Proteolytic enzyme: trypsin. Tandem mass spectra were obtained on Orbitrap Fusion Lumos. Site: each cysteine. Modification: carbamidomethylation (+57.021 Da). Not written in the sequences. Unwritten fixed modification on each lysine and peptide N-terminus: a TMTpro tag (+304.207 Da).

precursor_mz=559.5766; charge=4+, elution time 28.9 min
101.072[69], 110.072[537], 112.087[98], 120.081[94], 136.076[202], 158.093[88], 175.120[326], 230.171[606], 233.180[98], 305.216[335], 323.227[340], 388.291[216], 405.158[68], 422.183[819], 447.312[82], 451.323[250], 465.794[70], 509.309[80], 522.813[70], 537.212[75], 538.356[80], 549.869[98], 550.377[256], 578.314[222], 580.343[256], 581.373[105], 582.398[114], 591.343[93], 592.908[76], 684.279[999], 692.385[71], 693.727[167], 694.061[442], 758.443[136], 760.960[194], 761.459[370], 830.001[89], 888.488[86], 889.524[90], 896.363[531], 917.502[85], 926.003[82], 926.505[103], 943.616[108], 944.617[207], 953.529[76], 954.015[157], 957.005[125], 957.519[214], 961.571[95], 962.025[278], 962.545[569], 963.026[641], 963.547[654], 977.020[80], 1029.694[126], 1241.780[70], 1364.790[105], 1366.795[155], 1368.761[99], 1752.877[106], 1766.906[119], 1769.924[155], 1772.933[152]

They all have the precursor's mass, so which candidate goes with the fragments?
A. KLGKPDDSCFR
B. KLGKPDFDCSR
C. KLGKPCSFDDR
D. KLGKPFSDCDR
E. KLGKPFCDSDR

KLGKPDFDCSR (B). Count the b and y ions that match: 4 for A, 6 for B, 3 for C, 3 for D and 3 for E.

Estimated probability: 0.99
Explained peaks:
y1 +R: 175.12
y3 +CS: 422.18
y4 +D: 537.21
y5 +F: 684.28
y7 +PD: 896.36
b4(3+): 447.31
y1-NH3: 158.09
y3-NH3: 405.16
immonium R-NH3: 112.09
immonium F: 120.08
whole tag: 305.22